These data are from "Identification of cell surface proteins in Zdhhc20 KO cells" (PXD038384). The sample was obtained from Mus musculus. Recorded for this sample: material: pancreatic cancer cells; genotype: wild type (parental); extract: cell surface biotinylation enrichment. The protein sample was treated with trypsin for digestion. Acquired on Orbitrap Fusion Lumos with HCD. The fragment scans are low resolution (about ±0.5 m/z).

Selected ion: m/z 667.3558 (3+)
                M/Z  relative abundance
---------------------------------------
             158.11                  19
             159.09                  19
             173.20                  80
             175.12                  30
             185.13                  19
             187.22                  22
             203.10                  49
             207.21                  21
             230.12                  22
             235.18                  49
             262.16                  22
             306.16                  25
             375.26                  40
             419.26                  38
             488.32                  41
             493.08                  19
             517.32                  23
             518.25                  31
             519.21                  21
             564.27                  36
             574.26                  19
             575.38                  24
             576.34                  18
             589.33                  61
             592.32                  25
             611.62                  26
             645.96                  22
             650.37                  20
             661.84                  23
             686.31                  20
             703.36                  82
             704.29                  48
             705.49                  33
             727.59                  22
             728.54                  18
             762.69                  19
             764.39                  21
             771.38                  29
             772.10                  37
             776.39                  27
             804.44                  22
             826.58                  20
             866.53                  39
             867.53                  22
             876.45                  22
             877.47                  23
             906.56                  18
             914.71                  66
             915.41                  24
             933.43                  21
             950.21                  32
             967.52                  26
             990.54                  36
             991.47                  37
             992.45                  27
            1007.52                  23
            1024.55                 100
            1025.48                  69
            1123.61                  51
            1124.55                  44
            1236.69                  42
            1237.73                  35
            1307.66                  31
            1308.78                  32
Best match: TAGTQPHALVGTYNTLLSR
Certainty: confident, 99%
Next best: none
Modifications: none; Elemental formula: C87H142N26O28; Explained intensity: 58%; Bond coverage: 16 of 18; Source protein: Discoidin, CUB and LCCL domain-containing protein 2 (Dcbld2, Q91ZV3); Protein's organism: Mus musculus; Neutral mass: 1999.046 Da
Fragment annotation:
- 1024.55: y9
- 703.36: y6
- 173.20: b2
- 1025.48: y9 13C
- 914.71: y17^2+
- 589.33: y5
- 1123.61: y10
- 704.29: y6 13C
- 1124.55: y10 13C
- 1236.69: y11
- 488.32: y4
- 375.26: y3
- 866.53: y7
- 1237.73: y11 13C
- 1308.78: y12 13C
- 950.21: y18^2+
- 1307.66: y12
- 175.12: y1
- 771.38: y14^2+
- 967.52: y8
- 517.32: b11^2+
- 877.47: b9
- 1007.52: y9-NH3
- 804.44: b16-H2O^2+
- 867.53: y7 13C
- 230.12: b3
- 262.16: y2
- 764.39: b8
- 686.31: y6-NH3
- 826.58: y15-H2O^2+
- 158.11: y1-NH3